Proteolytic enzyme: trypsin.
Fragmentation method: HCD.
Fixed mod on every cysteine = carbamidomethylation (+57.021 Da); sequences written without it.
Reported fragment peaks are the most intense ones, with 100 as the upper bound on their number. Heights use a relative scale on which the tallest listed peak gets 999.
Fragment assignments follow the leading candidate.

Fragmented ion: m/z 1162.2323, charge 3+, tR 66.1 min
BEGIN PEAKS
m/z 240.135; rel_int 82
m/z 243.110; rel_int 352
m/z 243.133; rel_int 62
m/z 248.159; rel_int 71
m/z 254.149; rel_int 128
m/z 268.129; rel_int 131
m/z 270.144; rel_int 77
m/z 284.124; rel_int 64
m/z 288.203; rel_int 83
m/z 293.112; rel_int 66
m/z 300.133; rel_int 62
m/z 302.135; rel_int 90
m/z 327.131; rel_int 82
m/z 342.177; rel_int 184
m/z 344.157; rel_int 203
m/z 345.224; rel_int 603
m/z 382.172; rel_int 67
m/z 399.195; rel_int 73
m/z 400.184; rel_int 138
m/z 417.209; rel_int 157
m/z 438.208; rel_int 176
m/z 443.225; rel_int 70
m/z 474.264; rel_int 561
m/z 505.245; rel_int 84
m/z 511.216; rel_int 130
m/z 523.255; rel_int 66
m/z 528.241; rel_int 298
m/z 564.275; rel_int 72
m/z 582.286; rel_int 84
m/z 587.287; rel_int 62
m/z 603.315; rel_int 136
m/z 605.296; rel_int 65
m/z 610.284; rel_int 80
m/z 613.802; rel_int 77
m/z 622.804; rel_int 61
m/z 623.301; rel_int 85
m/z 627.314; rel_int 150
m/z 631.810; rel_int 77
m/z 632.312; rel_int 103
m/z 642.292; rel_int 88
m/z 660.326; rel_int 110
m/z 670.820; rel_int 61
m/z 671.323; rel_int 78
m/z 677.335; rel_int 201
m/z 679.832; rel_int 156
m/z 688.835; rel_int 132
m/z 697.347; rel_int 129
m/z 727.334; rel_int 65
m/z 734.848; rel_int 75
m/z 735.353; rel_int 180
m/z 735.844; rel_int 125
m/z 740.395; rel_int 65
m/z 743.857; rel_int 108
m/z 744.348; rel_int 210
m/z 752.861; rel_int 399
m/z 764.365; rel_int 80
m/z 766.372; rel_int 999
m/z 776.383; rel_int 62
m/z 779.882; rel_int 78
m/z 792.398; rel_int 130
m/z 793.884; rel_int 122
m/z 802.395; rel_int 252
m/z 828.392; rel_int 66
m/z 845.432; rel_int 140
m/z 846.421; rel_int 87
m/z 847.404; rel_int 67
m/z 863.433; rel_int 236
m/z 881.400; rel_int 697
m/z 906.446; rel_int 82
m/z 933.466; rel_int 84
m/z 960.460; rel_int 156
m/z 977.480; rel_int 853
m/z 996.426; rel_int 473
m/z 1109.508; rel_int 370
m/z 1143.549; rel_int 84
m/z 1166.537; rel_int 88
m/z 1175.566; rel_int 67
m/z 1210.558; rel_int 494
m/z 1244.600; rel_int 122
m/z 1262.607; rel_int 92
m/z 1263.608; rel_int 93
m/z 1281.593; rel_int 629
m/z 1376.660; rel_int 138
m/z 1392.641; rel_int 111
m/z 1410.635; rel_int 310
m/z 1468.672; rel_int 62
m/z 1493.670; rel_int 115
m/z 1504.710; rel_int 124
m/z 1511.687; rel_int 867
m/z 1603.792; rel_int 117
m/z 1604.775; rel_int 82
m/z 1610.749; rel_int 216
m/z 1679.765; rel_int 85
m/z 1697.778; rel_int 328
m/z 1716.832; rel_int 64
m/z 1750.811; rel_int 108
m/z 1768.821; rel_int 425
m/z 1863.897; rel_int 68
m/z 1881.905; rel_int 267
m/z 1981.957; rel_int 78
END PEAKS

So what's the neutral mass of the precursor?
3483.675 Da, from (m/z − 1.00728) × 3.

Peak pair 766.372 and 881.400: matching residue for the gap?
The separation is 115.028, consistent with aspartate (D) at residue mass 115.027.

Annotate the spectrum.
288.203	y2
345.224	y3
474.264	y4
603.315	y5
766.372	y6
881.400	y7
996.426	y8
1109.508	y9
1210.558	y10
1281.593	y11
1410.635	y12
1511.687	y13
1610.749	y14
1697.778	y15
1768.821	y16
1881.905	y17
243.110	b3
677.335	b7
764.365	b8
863.433	b9
977.480	b10
1262.607	b13
631.810	b13 2+
1376.660	b14
688.835	b14 2+
1504.710	b15
752.861	b15 2+
1603.792	b16
802.395	b16 2+
1493.670	y13-H2O
1679.765	y15-H2O
1750.811	y16-H2O
1863.897	y17-H2O
523.255	b6-NH3
845.432	b9-H2O
960.460	b10-NH3
1143.549	b12-H2O
1244.600	b13-H2O
622.804	b13-H2O 2+
623.301	b13-NH3 2+
679.832	b14-H2O 2+
743.857	b15-H2O 2+
744.348	b15-NH3 2+
793.884	b16-NH3 2+
284.124	internal-TEA-H2O
293.112	internal-YE
302.135	internal-TEA
342.177	internal-NQV
344.157	internal-TNQ
400.184	internal-NPST
438.208	internal-HSVN
443.225	internal-TNQV
528.241	internal-PSTNQ
632.312	b13 2+ iso1
1263.608	b13 iso1

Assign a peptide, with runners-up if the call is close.
1) ANGPTVHSVNPSTNQVIASVTEATLDDYEEGLR 0.99